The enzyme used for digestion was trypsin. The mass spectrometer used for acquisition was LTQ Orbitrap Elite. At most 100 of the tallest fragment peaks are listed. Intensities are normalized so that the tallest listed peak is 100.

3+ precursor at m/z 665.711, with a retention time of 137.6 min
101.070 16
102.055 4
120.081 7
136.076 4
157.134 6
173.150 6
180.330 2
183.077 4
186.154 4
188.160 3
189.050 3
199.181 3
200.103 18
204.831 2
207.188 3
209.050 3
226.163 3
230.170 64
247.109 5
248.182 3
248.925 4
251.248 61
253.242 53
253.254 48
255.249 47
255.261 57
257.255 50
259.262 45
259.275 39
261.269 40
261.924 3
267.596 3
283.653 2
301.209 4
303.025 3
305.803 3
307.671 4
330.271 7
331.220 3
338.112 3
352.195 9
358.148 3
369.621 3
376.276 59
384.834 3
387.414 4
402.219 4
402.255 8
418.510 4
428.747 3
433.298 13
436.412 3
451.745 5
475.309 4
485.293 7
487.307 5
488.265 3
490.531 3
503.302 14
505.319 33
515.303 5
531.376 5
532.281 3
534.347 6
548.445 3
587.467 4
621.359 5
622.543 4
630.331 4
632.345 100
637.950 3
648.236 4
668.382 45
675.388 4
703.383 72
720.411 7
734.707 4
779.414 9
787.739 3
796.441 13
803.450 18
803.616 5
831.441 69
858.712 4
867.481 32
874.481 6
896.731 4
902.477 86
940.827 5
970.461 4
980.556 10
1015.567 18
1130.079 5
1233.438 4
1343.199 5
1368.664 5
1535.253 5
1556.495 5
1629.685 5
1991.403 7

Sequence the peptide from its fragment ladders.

The neutral mass is 1994.111 Da for the 3+ precursor at m/z 665.711.

y ladder (C-terminus first), start = water + proton (19.018):
y1 376.276: +357.258 = K(+229.16)
y2 505.319: +129.043 = E
y3 668.382: +163.063 = Y
y4 796.441: +128.059 = Q
y5 867.481: +71.040 = A
y6 980.556: +113.075 = L/I
From the end of the y ladder to the whole peptide (MH+): 1014.56 = an unassigned stretch

Reading from the N-terminal end, the b series starts at a proton (1.007):
b1 301.209: +300.202 = A with the terminal +229.16
b2 402.255: +101.046 = T
b3 503.302: +101.047 = T
b4 632.345: +129.043 = E
b5 703.383: +71.038 = A
b6 831.441: +128.058 = Q
b7 902.477: +71.036 = A
b8 1015.567: +113.090 = L/I

[TMT6plex]-ATTEAQAIIAQYEK[TMT6plex], calculated mass 1994.109 Da, is the peptide that was matched. The steps do not tell L from I, so the letters chosen there are not shown by the ladders.

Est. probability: 99%
Fragment assignments: 101.070 [immonium Q], 102.055 [immonium E], 136.076 [immonium Y], 200.103 [AQ internal], 230.170 [intact tag], 301.209 [b1], 376.276 [y1], 402.255 [b2], 475.309 [a3], 485.293 [b3-H2O], 487.307 [y2-H2O], 503.302 [b3], 505.319 [y2], 632.345 [b4], 668.382 [y3], 675.388 [a5], 703.383 [b5], 779.414 [y4-NH3], 796.441 [y4], 803.450 [a6], 831.441 [b6], 867.481 [y5], 874.481 [a7], 902.477 [b7], 980.556 [y6], 1015.567 [b8]